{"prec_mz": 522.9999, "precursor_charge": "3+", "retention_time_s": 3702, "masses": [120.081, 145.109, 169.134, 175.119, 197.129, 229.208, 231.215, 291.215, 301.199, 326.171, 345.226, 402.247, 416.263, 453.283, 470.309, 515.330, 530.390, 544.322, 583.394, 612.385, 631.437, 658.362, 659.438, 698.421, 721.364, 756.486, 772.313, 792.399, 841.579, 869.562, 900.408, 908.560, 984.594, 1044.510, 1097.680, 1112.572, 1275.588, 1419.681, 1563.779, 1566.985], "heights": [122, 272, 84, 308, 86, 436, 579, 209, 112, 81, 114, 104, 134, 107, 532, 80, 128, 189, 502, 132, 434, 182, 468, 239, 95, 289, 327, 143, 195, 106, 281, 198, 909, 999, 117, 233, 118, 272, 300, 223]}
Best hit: [+144.1021]-LK[+144.1021]EPLDLPVVR - firm
Modifications: an iTRAQ 4-plex tag on the N-terminus and an iTRAQ 4-plex tag on K2
Chemical formula: C67[13C]6H127N17[15N]2O18
Monoisotopic mass: 1565.9748 Da
Error: +1.9 ppm
Bond coverage: 7 of 10
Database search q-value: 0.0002
Protein: Methyltransferase (E8M63_00660, A0AAQ1DUX6)
Location: 152-162
Organism: Neisseria gonorrhoeae
Peaks accounted for: y1 = 175.119; y4 = 470.309; y5 = 583.394; y6 = 698.421; y8 = 908.560; b2 = 530.390; b3 = 659.438; b4 = 756.486; b5 = 869.562; b6 = 984.594; b7 = 1097.680; y4-NH3 = 453.283; a3 = 631.437; a5 = 841.579; precursor = 1566.985; int. PV-CO = 169.134; int. PV = 197.129; int. PLD = 326.171; int. K[+144.1021]E = 402.247; int. K[+144.1021]EPL = 612.385; whole tag = 145.109
Likely also present: [+144.1021]-LSAQNIAFNDVAR, 3+, precursor 521.62. Ions: b2 = 345.226; b3 = 416.263; b4 = 544.322; b5 = 658.362; y6 = 721.364; y7 = 792.399

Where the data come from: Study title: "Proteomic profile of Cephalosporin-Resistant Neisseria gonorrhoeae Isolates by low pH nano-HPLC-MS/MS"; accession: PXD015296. Source organism: Neisseria gonorrhoeae. Sample details: material: cells; medium: GC agar; time: 20 h growth; extract: whole-cell lysate, tryptic peptides; itraq channels: reference strain ATCC 49226 (114) and three cephalosporin-resistant clinical isolates (115, 116, 117). Cleaved with trypsin. Spectra were acquired on Q Exactive.